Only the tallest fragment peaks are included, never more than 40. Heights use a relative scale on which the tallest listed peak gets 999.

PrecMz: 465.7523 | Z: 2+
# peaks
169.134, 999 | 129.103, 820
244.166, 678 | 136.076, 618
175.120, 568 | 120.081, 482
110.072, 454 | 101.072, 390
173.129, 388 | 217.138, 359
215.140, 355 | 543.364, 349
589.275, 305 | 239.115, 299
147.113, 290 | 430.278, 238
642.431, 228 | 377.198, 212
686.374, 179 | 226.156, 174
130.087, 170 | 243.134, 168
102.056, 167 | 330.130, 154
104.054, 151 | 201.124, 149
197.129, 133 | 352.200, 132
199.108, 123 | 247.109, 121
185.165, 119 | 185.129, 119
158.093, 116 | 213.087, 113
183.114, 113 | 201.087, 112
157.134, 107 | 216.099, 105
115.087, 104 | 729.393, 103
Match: LMEAELPK (0.90)
Modifications: none; Calculated mass: 929.4892 Da; Matched intensity: 27%; Cleavages seen: 3 of 7; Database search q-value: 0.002; Measured neutral mass: 929.490 Da; Residues the ladder does not order: L1-M2, E3-L6
What each peak is: 102.056 (immonium E), 104.054 (immonium M), 129.103 (y1-H2O), 130.087 (y1-NH3), 147.113 (y1), 217.138 (a2), 226.156 (y2-H2O), 244.166 (y2), 686.374 (y6)

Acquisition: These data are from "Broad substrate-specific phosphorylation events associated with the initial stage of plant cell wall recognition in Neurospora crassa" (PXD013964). Organism: Neurospora crassa. The digesting enzyme was trypsin. The experiment used Q Exactive as its mass spectrometer.